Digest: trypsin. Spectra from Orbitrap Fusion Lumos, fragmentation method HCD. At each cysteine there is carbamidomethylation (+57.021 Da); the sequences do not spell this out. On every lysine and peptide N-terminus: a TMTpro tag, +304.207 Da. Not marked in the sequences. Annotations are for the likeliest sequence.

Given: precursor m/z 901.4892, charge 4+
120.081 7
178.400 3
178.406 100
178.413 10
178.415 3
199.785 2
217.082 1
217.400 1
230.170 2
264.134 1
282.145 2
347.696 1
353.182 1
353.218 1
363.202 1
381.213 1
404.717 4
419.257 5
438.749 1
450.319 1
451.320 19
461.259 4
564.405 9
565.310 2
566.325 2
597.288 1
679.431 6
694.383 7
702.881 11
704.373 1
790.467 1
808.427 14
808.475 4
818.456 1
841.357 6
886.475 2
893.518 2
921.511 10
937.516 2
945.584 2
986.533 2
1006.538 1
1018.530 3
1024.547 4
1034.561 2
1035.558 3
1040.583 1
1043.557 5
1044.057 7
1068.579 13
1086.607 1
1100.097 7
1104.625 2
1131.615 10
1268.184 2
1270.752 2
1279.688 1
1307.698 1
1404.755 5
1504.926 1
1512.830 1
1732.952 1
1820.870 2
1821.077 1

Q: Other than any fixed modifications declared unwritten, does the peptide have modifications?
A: No.

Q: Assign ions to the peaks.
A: 451.320 [y1 +K]; 564.405 [y2 +L]; 679.431 [y3 +D]; 808.475 [y4 +E]; 937.516 [y5 +E]; 1024.547 [y6 +S]; 1307.698 [y9 +PSV]; 1404.755 [y10 +P]; 702.881 [y10++]; 1268.184 [y21++]; 419.257 [b1 +N]; 566.325 [b2 +F]; 694.383 [b3 +Q]; 808.427 [b4 +N]; 921.511 [b5 +I]; 1068.579 [b6 +F]; 886.475 [b13++]; 986.533 [b15++ +LS]; 1043.557 [b16++ +N]; 1100.097 [b17++ +I]; 790.467 [y4-H2O]; 1006.538 [y6-H2O]; 893.518 [a5]; 1040.583 [a6]; 217.082 [SE internal]; 264.134 [PPS-H2O internal]; 282.145 [PPS internal]; 353.182 [PPSA internal]; 381.213 [PPSV internal]; 597.288 [PPSVSE internal]; 120.081 [imm F]; 1044.057 [b16++ M+1]

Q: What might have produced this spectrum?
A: NFQNIFPPSATLHLSNIPPSVSEEDLK
Match confidence: high, 99%

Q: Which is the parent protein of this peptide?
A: Polypyrimidine tract-binding protein 1 (PTBP1, P26599), residues 471 to 497.

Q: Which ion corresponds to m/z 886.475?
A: Ion b13++ is the peak at m/z 886.475: the first 13 residues (NFQNIFPPSATLH), charge 2+.

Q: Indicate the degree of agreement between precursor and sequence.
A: Calc. m/z 901.4892, error 0.0 ppm.